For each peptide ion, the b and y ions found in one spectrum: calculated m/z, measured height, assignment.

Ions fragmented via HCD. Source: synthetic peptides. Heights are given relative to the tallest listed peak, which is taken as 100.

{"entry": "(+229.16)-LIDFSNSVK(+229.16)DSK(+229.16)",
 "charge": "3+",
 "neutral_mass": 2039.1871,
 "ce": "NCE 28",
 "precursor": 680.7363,
 "ions": [[343.254,50,"b(1)"],[463.308,50,"y(2)"],[571.365,50,"b(3)"],[735.422,100,"y(9)++"],[789.451,75,"b(10)++"],[792.935,25,"y(10)++"],[849.477,25,"y(11)++"]]}

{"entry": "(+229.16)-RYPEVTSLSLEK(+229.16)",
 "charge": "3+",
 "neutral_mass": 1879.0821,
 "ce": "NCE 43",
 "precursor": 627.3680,
 "ions": [[193.639,15,"b(1)++"],[275.171,5,"b(2)++"],[309.705,3,"y(3)++"],[323.697,6,"b(3)++"],[376.276,97,"y(1)"],[386.271,28,"b(1)"],[388.219,100,"b(4)++"],[437.753,14,"b(5)++"],[488.277,28,"b(6)++"],[505.318,92,"y(2)"],[531.793,36,"b(7)++"],[549.335,9,"b(2)"],[588.335,8,"b(8)++"],[617.858,5,"y(9)++"],[618.402,33,"y(3)"],[631.851,11,"b(9)++"],[705.434,67,"y(4)"],[775.430,26,"b(4)"],[818.518,9,"y(5)"],[874.498,4,"b(5)"],[905.551,7,"y(6)"],[975.546,5,"b(6)"],[1006.598,4,"y(7)"],[1062.578,7,"b(7)"],[1175.662,2,"b(8)"],[1234.709,4,"y(9)"],[1262.694,2,"b(9)"]]}

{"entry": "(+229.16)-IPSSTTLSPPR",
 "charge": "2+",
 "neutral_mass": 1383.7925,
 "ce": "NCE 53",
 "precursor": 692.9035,
 "ions": [[175.119,75,"y(1)"],[272.172,26,"y(2)"],[343.254,100,"b(1)"],[369.224,46,"y(3)"],[440.307,3,"b(2)"],[456.257,8,"y(4)"],[527.339,10,"b(3)"],[569.341,3,"y(5)"],[614.371,10,"b(4)"],[670.388,3,"y(6)"],[715.419,8,"b(5)"],[816.466,3,"b(6)"],[858.468,2,"y(8)"],[945.500,2,"y(9)"],[1042.553,3,"y(10)"]]}

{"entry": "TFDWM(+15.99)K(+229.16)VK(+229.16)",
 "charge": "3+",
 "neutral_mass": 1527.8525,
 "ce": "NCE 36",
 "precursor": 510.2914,
 "ions": [[249.123,31,"b(2)"],[364.150,27,"b(3)"],[376.276,92,"y(1)"],[416.805,98,"y(3)++"],[475.344,47,"y(2)"],[490.322,63,"y(4)++"],[583.362,57,"y(5)++"],[640.875,100,"y(6)++"],[714.410,8,"y(7)++"],[832.602,2,"y(3)"]]}

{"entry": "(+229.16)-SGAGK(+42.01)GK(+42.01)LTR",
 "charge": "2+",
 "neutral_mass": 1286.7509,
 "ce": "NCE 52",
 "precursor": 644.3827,
 "ions": [[175.119,100,"y(1)"],[276.167,18,"y(2)"],[317.202,34,"b(1)"],[336.698,1,"b(5)++"],[374.224,29,"b(2)"],[389.251,11,"y(3)"],[445.261,30,"b(3)"],[502.282,22,"b(4)"],[559.356,4,"y(4)"],[616.378,11,"y(5)"],[672.388,29,"b(5)"],[729.409,28,"b(6)"],[786.483,3,"y(6)"],[843.505,7,"y(7)"],[899.515,9,"b(7)"],[914.542,3,"y(8)"],[971.563,7,"y(9)"],[1012.599,1,"b(8)"]]}

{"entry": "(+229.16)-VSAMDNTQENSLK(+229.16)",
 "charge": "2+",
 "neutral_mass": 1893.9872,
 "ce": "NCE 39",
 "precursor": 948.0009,
 "ions": [[329.239,80,"b(1)"],[376.276,100,"y(1)"],[416.271,60,"b(2)"],[487.308,48,"b(3)"],[489.360,28,"y(2)"],[576.392,28,"y(3)"],[618.348,21,"b(4)"],[690.435,27,"y(4)"],[733.375,61,"b(5)"],[819.477,16,"y(5)"],[847.418,17,"b(6)"],[947.536,11,"y(6)"],[1048.584,8,"y(7)"],[1076.524,8,"b(8)"],[1162.627,11,"y(8)"],[1205.567,7,"b(9)"],[1277.653,3,"y(9)"],[1319.610,5,"b(10)"],[1406.642,2,"b(11)"],[1408.694,2,"y(10)"],[1479.731,2,"y(11)"],[1566.763,4,"y(12)"]]}

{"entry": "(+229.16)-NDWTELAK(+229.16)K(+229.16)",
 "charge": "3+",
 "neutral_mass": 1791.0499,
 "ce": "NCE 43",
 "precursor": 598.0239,
 "ions": [[344.213,26,"b(1)"],[367.270,4,"y(2)++"],[376.276,50,"y(1)"],[402.789,7,"y(3)++"],[459.240,100,"b(2)"],[459.331,15,"y(4)++"],[523.852,9,"y(5)++"],[574.376,10,"y(6)++"],[645.319,16,"b(3)"],[667.416,15,"y(7)++"],[708.898,3,"b(8)++"],[724.929,4,"y(8)++"],[733.534,7,"y(2)"],[746.367,11,"b(4)"],[804.571,10,"y(3)"],[875.410,25,"b(5)"],[917.655,7,"y(4)"],[988.494,13,"b(6)"],[1046.697,5,"y(5)"],[1059.531,9,"b(7)"],[1147.745,4,"y(6)"]]}

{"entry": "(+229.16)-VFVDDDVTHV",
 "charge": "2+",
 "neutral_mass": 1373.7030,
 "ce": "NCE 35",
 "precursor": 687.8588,
 "ions": [[255.145,100,"y(2)"],[329.239,30,"b(1)"],[356.193,25,"y(3)"],[455.261,5,"y(4)"],[476.307,24,"b(2)"],[570.288,3,"y(5)"],[575.375,19,"b(3)"],[629.319,5,"b(9)++"],[685.315,2,"y(6)"],[690.402,24,"b(4)"],[805.429,21,"b(5)"],[920.456,93,"b(6)"],[1019.525,28,"b(7)"],[1046.479,2,"y(9)"],[1120.572,24,"b(8)"]]}

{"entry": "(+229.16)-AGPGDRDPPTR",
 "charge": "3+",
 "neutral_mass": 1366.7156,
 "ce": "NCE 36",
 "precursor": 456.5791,
 "ions": [[175.119,21,"y(1)"],[235.640,7,"y(4)++"],[301.207,6,"b(1)"],[358.229,16,"b(2)"],[371.204,11,"y(6)++"],[373.219,10,"y(3)"],[392.219,13,"b(6)++"],[449.733,99,"b(7)++"],[470.272,100,"y(4)"],[498.259,11,"b(8)++"],[512.303,7,"b(4)"],[534.265,2,"y(10)++"],[546.785,2,"b(9)++"],[597.309,5,"b(10)++"],[627.330,20,"b(5)"]]}

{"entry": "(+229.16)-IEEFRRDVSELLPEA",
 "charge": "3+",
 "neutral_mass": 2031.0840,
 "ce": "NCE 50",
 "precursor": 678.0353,
 "ions": [[219.098,24,"y(2)"],[316.150,85,"y(3)"],[343.254,89,"b(1)"],[452.758,16,"b(5)++"],[472.297,95,"b(2)"],[530.809,23,"b(6)++"],[588.322,32,"b(7)++"],[601.339,100,"b(3)"],[637.856,16,"b(8)++"],[681.372,10,"b(9)++"],[716.383,15,"y(12)++"],[745.894,35,"b(10)++"],[748.408,24,"b(4)"],[845.426,18,"y(14)++"],[904.509,13,"b(5)"]]}